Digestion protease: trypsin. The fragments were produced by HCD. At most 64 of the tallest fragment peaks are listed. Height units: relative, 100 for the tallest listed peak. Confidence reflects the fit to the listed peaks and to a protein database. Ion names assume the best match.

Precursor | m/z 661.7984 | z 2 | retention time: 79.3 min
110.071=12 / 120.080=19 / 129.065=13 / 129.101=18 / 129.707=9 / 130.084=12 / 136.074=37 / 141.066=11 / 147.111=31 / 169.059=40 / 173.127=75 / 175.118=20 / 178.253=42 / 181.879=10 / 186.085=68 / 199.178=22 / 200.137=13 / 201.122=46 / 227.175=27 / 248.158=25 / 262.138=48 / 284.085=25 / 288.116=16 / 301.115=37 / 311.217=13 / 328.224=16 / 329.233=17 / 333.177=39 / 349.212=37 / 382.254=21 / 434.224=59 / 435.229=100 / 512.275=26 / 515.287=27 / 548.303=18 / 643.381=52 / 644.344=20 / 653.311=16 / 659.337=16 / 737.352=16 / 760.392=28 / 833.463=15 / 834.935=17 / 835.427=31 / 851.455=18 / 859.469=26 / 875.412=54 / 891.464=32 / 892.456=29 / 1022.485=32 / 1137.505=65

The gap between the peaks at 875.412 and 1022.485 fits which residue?
A difference of 147.073 is observed; it matches phenylalanine (F), residue mass 147.068.

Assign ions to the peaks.
immonium F 120.08, y1-18 129.10, y1-17 130.08, immonium Y 136.07, y1 147.11, b2-17 169.06, b2 186.09, y2 248.16, b3-17 284.09, b3 301.12, y3 349.21, y4 512.28, y5 659.34, y6 760.39, y7 875.41, y8 1022.49, y9 1137.51

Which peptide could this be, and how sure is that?
GQDFDTFYTTK, 99%

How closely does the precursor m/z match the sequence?
That is an error of -0.3 ppm, since the calculated m/z is 661.7986.

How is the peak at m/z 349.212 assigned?
The m/z 349.212 peak is y3, meaning the last 3 residues (TTK), charge 1+.